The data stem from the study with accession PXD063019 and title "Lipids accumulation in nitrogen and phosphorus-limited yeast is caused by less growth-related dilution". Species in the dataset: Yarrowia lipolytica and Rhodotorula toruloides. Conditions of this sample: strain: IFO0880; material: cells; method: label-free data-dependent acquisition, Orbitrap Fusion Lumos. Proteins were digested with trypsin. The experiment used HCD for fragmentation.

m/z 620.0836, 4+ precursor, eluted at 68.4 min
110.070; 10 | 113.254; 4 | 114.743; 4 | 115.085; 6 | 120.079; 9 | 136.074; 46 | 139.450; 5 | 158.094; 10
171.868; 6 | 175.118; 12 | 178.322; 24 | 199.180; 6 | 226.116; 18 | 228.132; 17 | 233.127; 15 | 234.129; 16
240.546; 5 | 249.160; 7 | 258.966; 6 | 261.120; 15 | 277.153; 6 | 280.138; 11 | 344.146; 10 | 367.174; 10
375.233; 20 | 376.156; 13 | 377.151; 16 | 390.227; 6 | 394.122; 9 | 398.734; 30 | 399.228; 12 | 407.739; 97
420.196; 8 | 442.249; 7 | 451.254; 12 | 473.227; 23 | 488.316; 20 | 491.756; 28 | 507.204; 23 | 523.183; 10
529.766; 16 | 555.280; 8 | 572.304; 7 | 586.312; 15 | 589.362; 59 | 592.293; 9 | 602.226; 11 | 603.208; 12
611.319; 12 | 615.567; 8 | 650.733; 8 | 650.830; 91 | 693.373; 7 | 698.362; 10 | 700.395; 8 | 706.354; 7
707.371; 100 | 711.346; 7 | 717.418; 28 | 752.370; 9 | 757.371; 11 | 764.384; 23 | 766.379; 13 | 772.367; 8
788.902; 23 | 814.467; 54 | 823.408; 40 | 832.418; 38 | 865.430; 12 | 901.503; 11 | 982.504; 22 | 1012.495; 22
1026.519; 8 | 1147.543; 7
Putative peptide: AAHSASVSPHILELYSPQTLSIR, secure
Mass error: -0.9 ppm; Matched intensity: 64%; Bonds covered: 14 of 22; From protein: Uncharacterized protein (AAT19DRAFT_8587, A0A2T0AHM9); Position in protein: 44-66; Taxon: Rhodotorula toruloides; Observed mass: 2476.305 Da; Residues whose order the peaks leave open: A1-H3, A5-H10, S21-I22
Ion assignments: 110.070: immonium H, 115.085: a2+, 136.074: immonium Y, 175.118: y1+, 226.116: internal-PQ, 277.153: internal-LY, 280.138: b3+, 367.174: b4+, 375.233: y3+, 398.734: y7-H2O++, 399.228: y7-NH3++, 407.739: y7++, 420.196: b5-H2O+, 442.249: y8-H2O++, 451.254: y8++, 473.227: b10++, 488.316: y4+, 529.766: b11++, 555.280: b16+++, 586.312: b12++, 589.362: y5+, 650.830: b13++, 698.362: b14-H2O++, 700.395: y6-NH3+, 707.371: b14++, 717.418: y6+, 788.902: b15++, 814.467: y7+, 823.408: b16-H2O++, 832.418: b16++, 901.503: y8+